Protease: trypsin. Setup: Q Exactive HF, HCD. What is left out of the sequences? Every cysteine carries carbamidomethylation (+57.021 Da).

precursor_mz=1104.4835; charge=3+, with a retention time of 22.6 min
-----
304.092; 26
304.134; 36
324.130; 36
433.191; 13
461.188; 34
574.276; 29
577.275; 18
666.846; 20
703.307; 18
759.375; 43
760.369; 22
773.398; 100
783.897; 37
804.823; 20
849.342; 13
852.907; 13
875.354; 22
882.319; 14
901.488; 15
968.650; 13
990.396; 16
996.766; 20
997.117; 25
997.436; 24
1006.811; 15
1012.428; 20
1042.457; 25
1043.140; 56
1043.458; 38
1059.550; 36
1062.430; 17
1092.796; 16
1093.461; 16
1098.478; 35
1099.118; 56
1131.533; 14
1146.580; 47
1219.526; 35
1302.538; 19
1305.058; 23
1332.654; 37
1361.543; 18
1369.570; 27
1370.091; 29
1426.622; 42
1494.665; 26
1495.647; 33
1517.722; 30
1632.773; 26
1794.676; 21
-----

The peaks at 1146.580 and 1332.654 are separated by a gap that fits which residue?
The spacing comes out at 186.074. That corresponds to tryptophan (W), residue mass 186.079.

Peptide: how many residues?
Its length is 29 residues.

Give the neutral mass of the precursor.
Take the m/z, subtract 1.00728, multiply what remains by 3, and you get 3310.429 Da.

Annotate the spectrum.
* 577.28 = y_4
* 773.40 = y_6 +PV
* 901.49 = y_7 +K
* 1059.55 = y_9 +GT
* 1146.58 = y_10 +S
* 1332.65 = y_11 +W
* 666.85 = y_11²⁺
* 759.38 = y_13²⁺ +GQ
* 1632.77 = y_14 +D
* 1305.06 = y_23²⁺
* 1369.57 = y_24²⁺ +E
* 1494.67 = y_26²⁺ +HL
* 1042.46 = y_27³⁺ +H
* 324.13 = b_3 +ADH
* 461.19 = b_4 +H
* 574.28 = b_5 +L
* 703.31 = b_6 +E
* 875.35 = b_8 +GD
* 804.82 = b_14²⁺
* 1794.68 = b_16 +AD
* 990.40 = b_18²⁺ +GQ
* 1302.54 = b_12-H2O
* 1495.65 = b_27-H2O²⁺
* 433.19 = a_4
* 1098.48 = p-H2O³⁺

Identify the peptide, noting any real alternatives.
- ADHHLEGDESQTCQADGQWSGTKPVCLER (almost certain, 99%)